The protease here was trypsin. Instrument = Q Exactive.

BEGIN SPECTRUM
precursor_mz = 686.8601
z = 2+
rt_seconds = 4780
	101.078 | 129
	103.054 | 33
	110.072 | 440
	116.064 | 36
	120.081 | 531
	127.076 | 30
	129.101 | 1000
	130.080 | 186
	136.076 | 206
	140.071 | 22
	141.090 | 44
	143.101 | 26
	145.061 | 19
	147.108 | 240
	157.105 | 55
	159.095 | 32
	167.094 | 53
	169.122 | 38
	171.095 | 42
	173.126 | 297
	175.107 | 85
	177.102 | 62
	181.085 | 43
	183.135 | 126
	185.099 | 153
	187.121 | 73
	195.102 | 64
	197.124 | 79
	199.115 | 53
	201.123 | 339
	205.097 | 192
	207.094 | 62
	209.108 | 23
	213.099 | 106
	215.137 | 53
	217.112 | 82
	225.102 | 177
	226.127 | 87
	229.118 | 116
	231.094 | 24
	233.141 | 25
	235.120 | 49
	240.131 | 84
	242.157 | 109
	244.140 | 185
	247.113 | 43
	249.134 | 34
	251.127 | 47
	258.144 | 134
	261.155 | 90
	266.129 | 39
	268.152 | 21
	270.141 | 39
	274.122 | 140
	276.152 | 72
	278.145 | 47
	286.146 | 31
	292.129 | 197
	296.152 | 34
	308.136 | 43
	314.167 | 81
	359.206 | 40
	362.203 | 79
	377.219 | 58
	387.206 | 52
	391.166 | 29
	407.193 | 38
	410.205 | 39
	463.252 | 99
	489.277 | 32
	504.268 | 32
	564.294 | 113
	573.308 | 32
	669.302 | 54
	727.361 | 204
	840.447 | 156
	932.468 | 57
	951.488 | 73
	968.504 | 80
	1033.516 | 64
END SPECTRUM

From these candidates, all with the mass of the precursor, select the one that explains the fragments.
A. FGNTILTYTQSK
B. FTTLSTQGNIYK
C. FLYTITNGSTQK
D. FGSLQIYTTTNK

D; FGSLQIYTTTNK. b and y ions matched to peaks: 5 for A, 1 for B, 2 for C and 9 for D.

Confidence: 0.99
Fragment matches: y2+ at 261.16, y3+ at 362.20, y4+ at 463.25, y5+ at 564.29, y6+ at 727.36, y7+ at 840.45, y8+ at 968.50, b2+ at 205.10, b3+ at 292.13, y1-H2O+ at 129.10, b3-H2O+ at 274.12, b4-H2O+ at 387.21, a2+ at 177.10, GSL internal at 258.14, F immonium at 120.08, Y immonium at 136.08